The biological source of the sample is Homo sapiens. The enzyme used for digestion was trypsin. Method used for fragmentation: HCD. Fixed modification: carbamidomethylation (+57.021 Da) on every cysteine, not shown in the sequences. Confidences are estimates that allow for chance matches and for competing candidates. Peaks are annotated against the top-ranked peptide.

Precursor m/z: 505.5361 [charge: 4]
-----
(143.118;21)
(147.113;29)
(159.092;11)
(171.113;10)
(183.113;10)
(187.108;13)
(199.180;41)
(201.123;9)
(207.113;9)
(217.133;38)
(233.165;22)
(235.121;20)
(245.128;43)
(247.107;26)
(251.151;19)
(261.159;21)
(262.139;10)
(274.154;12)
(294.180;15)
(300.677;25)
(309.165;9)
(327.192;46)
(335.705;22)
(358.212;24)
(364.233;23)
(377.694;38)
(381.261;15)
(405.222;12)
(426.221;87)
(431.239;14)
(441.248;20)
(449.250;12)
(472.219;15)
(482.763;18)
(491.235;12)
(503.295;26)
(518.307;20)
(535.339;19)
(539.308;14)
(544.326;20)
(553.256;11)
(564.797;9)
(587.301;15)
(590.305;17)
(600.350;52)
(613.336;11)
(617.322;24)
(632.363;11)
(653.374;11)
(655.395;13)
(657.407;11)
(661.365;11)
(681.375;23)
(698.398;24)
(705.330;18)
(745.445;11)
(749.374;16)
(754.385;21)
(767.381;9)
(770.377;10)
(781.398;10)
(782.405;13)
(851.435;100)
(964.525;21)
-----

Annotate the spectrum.
y1	147.113
y2	262.139
y5	617.322
y5 2+	309.165
y6	754.385
y6 2+	377.694
y7	851.435
y7 2+	426.221
y8	964.525
y8 2+	482.763
y9 2+	539.308
y11 2+	661.365
y11 3+	441.248
b4	535.339
b5	698.398
b4-NH3	518.307
b5-NH3	681.375
internal PFI	358.212
internal PHQQ	491.235
internal PHQQV	590.305
internal PHQQVD	705.330

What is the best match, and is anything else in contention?
(+43.01)-LLHKYPFILPHQQVDK (prob. 99%)

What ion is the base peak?
The peak at m/z 851.435 comes from y7, that is, the last 7 residues (PHQQVDK), charge 1+.